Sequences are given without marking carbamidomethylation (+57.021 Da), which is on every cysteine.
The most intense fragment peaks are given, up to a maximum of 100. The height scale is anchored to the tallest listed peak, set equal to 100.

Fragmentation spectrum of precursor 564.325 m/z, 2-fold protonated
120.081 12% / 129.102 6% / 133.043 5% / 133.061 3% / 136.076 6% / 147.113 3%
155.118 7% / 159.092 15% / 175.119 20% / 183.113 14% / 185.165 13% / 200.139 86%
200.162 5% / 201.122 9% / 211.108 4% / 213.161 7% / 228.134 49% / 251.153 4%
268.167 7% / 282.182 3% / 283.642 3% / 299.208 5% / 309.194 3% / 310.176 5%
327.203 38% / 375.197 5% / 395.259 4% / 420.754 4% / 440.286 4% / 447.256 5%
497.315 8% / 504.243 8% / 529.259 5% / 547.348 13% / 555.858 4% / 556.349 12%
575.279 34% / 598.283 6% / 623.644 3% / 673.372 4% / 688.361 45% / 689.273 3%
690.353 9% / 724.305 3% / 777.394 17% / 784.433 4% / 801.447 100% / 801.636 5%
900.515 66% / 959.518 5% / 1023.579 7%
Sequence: NLVLLAEAER, probability 99%
Modifications: none
Molecular formula: C49H86N14O16
Calculated mass: 1126.6346 Da
Backbone bonds with an ion: 7 of 9
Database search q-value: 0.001
Protein: Homoserine dehydrogenase (HOM6, P31116)
Cleavage: one end was not made by the enzyme
Order not shown by the fragments: N1-L2, A8-E9
Fragment annotation: 175.119 is y1, 185.165 is int. LV-CO, 200.139 is a2, 211.108 is b2-NH3, 213.161 is int. LV, 228.134 is b2, 299.208 is a3, 309.194 is b3-H2O, 310.176 is b3-NH3, 327.203 is b3, 375.197 is y3, 440.286 is b4, 504.243 is y4, 575.279 is y5, 688.361 is y6, 801.447 is y7, 900.515 is y8

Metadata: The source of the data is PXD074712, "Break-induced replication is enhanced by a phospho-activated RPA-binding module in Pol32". Species in the dataset: Escherichia coli and Saccharomyces cerevisiae. Conditions of this sample: material: recombinant Trx-Pol32 RBM (aa 248-264) fusion protein expressed in E. coli; treatment: in vitro kinase reaction with TAP-tagged Cdc5. Digestion of the proteins employed trypsin. Recorded with HCD fragmentation (instrument: Orbitrap Exploris 480).